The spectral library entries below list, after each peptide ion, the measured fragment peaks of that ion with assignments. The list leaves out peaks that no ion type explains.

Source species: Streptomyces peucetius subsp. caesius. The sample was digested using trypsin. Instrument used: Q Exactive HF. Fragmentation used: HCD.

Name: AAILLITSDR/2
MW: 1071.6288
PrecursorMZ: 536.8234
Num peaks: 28
86.097 999 Imm-L/I
112.087 28 Imm-R-NH3
115.087 76 a2
143.082 95 b2
157.134 38 internal-AI-CO
158.093 30 y1-NH3
175.119 318 y1
185.128 41 internal-AI
199.181 135 internal-IL-CO
215.140 20 internal-IT
227.176 142 internal-IL
228.174 28 a3
256.166 453 b3
273.119 26 y2-NH3
298.212 73 internal-AIL
340.259 26 internal-ILL
341.256 76 a4
360.152 20 y3-NH3
369.251 196 b4
377.178 65 y3
454.336 26 a5
461.199 28 y4-NH3
478.226 220 y4
482.332 32 b5
591.311 416 y5
704.395 460 y6
817.480 236 y7
930.557 26 y8
Estimated probability: 99%

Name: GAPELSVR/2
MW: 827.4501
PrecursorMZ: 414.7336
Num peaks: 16
70.066 999 Imm-P
72.081 73 Imm-V
84.045 61 Imm-E-H2O
86.097 362 Imm-L/I
101.072 173 a2
102.055 87 Imm-E
129.066 92 b2
175.119 158 y1
199.108 265 internal-PE-CO
227.103 255 internal-PE
340.186 51 internal-PEL
350.703 613 y6(2+)
361.221 153 y3
474.304 534 y4
603.346 314 y5
700.401 51 y6
Estimated probability: 99%

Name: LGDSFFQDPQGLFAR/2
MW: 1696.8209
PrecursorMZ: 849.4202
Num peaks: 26
120.081 212 Imm-F
171.113 48 b2
175.119 118 y1
203.066 35 internal-DS
207.113 48 internal-SF-CO
235.108 53 internal-SF
246.156 51 y2
260.087 45 internal-GDS
276.134 33 internal-FQ
286.140 64 b3
355.162 28 b4-H2O
373.173 42 b4
391.162 27 internal-FQD
393.224 95 y3
398.169 27 internal-DPQG
492.245 36 a5
502.233 30 b5-H2O
520.241 35 b5
563.334 71 y5
771.418 34 y7-NH3
788.442 999 y7
903.467 166 y8
1014.501 60 y9-NH3
1031.525 173 y9
1178.594 206 y10
1325.661 55 y11
Estimated probability: 99%

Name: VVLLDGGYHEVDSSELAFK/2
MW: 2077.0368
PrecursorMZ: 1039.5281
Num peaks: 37
147.113 316 y1
171.149 518 a2
199.145 999 b2
199.180 132 internal-LL-CO
213.159 76 internal-VL
217.081 57 internal-SE
227.175 64 internal-LL
276.170 105 y2-H2O
294.181 578 y2
312.229 529 b3
342.202 138 internal-LLD
365.220 364 y3
478.303 251 y4
631.304 115 y11(2+)
769.852 163 y14(2+)
781.406 172 y7
883.907 72 y16(2+)
884.408 113 y16(2+) iso1
896.427 107 y8
940.455 99 y17(2+)
940.953 153 y17(2+) iso1
954.496 75 b9
995.491 229 y9
1083.534 151 b10
1124.538 188 y10
1182.607 134 b11
1261.601 294 y11
1297.626 82 b12
1424.657 65 y12
1425.653 71 y12 iso1
1538.714 219 y14
1582.744 61 b15-H2O
1600.737 176 b15
1653.727 160 y15
1654.725 196 y15 iso1
1713.815 92 b16
1784.869 106 b17
Estimated probability: 99%